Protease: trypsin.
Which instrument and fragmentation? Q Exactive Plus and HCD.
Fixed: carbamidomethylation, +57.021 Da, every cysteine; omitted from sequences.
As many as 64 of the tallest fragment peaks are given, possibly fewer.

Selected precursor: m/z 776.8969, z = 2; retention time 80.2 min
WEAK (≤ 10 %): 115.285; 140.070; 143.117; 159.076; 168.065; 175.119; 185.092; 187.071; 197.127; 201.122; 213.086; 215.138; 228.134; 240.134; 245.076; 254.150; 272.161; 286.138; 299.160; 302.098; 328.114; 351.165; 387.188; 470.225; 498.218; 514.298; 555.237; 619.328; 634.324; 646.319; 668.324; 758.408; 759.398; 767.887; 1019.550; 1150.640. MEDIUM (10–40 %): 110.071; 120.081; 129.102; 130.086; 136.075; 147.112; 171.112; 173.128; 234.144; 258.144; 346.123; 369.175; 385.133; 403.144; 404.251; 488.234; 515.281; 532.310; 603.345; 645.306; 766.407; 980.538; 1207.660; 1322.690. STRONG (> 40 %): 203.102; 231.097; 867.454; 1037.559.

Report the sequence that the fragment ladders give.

Precursor at m/z 776.8969 and 2+, hence neutral mass 1551.779 Da.

y ions in order from the C-terminus, measured from water plus a proton (19.018):
y1 147.112: +128.094 = K
y2 234.144: +87.032 = S
y4 404.251: +170.107 = a gap, perhaps A + V, or G + L/I
y5 532.310: +128.059 = Q
y6 603.345: +71.035 = A
y7 766.407: +163.062 = Y
y8 867.454: +101.047 = T
y9 980.538: +113.084 = L/I
y10 1037.559: +57.021 = G
y11 1150.640: +113.081 = L/I
y12 1207.660: +57.020 = G
y13 1322.690: +115.030 = D
Step from the final y ion to the whole peptide (MH+): 230.10 = a gap, perhaps E + T, or M + V

b ladder, starting at 1.007 for a proton, read from the N-terminus:
b2 231.097: +230.090 = a gap, perhaps E + T, or M + V
b3 346.123: +115.026 = D
b4 403.144: +57.021 = G

These steps get as far as (230.090 Da)DGLGLTYAQ(170.107 Da)SK, leaving the gaps open. L stands for leucine or isoleucine, which have the same mass.

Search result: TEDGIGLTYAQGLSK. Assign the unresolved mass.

- TE: calculated 230.090, observed 230.090
- GL: calculated 170.106, observed 170.107
Calculated mass 1551.778 Da; observed 1551.779 Da.

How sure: secure, 99%
Assignments:
mz,ion
129.102,y1-18
130.086,y1-17
136.075,imm Y
143.117,GI-28 internal
147.112,y1
171.112,GI internal
173.128,LS-28 internal
197.127,LT-18 internal
201.122,LS internal
203.102,a2
213.086,b2-18
215.138,LT internal
228.134,GIG internal
231.097,b2
234.144,y2
240.134,GLS-18 internal
245.076,ED internal
254.150,GLT-18 internal
258.144,GLS internal
272.161,GLT internal
286.138,DGI internal
302.098,EDG internal
328.114,b3-18
346.123,b3
385.133,b4-18
403.144,b4
404.251,y4
498.218,b5-18
514.298,y5-18
515.281,y5-17
532.310,y5
555.237,b6-18
603.345,y6
668.324,b7-18
766.407,y7
767.887,p-18(2+)
867.454,y8
980.538,y9
1019.550,y10-18
1037.559,y10
1150.640,y11
1207.660,y12
1322.690,y13